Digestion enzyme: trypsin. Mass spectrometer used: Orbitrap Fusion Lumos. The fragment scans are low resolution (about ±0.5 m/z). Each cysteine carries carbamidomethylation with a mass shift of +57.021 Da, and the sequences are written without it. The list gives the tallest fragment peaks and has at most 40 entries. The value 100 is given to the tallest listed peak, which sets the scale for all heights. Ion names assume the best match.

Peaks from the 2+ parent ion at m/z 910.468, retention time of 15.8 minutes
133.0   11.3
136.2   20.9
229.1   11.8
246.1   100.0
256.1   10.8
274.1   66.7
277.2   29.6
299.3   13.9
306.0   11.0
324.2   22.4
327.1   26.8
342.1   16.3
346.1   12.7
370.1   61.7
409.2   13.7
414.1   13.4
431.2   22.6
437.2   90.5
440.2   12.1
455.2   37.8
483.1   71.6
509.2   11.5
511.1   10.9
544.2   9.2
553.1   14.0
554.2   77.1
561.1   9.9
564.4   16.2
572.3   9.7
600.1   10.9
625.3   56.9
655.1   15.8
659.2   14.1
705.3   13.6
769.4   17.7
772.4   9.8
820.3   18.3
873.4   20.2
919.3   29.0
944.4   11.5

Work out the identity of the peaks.
| m/z | ion |
|---|---|
| 246.1 | y2 or a2 |
| 437.2 | b3 |
| 554.2 | y10++ |
| 274.1 | b2 |
| 431.2 | y4 |
| 136.2 | immonium Y |
| 873.4 | y8 |
| 659.2 | y6 |
| 299.3 | y3-H2O |
| 409.2 | a3 |
| 229.1 | y2-NH3 |
| 944.4 | y9 |
| 133.0 | a1 |
| 600.1 | b4 |
| 256.1 | b2-H2O |
| 772.4 | y7 |
| 572.3 | a4 |
| 544.2 | y5 |

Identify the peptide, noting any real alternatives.
CLYYLYATLDLNAVK (very strong, 99%)

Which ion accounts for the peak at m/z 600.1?
The signal at m/z 600.1 is annotated b4: the first 4 residues (CLYY), charge 1+.

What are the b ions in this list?
b2, b3 and b4.

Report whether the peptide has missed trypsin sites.
Count: 0.